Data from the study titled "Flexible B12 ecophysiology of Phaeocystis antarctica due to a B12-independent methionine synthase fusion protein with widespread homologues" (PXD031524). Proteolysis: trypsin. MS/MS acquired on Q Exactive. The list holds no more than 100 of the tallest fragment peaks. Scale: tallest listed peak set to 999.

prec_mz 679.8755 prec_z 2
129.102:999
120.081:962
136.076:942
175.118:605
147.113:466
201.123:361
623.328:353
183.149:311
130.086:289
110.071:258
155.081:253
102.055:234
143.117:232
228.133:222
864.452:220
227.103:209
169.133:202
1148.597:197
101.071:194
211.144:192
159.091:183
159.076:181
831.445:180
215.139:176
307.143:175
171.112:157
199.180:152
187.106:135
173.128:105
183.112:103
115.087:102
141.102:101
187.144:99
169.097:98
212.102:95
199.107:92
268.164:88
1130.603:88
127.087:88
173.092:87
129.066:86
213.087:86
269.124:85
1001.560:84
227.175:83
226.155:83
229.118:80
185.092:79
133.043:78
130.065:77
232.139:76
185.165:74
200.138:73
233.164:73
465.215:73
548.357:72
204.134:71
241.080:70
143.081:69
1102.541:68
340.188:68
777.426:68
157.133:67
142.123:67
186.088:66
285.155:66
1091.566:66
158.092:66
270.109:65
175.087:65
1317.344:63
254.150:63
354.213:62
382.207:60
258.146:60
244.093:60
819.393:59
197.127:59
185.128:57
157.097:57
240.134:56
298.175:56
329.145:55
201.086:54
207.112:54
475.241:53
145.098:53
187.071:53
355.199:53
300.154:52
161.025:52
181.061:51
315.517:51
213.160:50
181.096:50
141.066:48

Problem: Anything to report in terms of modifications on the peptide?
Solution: None.

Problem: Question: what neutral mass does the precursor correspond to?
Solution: It comes to 1357.736 Da, via (m/z − 1.00728) × 2.

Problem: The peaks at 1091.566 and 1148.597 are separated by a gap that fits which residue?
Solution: The gap is 57.031, which matches glycine (G), residue mass 57.021.

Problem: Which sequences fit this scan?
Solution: {"LPGGGLSNDILFR": 0.99}

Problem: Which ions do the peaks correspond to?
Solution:
- F immonium, 120.081
- y1-NH3, 158.092
- y1, 175.118
- a2, 183.149
- b2, 211.144
- internal-PGG, 212.102
- internal-GGL, 228.133
- internal-GLS-H2O, 240.134
- internal-GLS, 258.146
- b3, 268.164
- internal-PGGG, 269.124
- internal-GGGL, 285.155
- a5, 354.213
- b5, 382.207
- y4, 548.357
- y12++, 623.328
- y6, 777.426
- y7, 864.452
- y10, 1091.566
- y11-H2O, 1130.603
- y11, 1148.597

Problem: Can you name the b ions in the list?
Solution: b2, b3 and b5.

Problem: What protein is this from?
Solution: VDE lipocalin domain-containing protein (PANT1444_LOCUS8519, A0A7S0EHK6), residues 202 to 214.

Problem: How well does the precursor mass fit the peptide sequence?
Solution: Theoretical m/z 679.8750; mass error +0.8 ppm.

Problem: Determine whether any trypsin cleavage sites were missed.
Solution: It has none.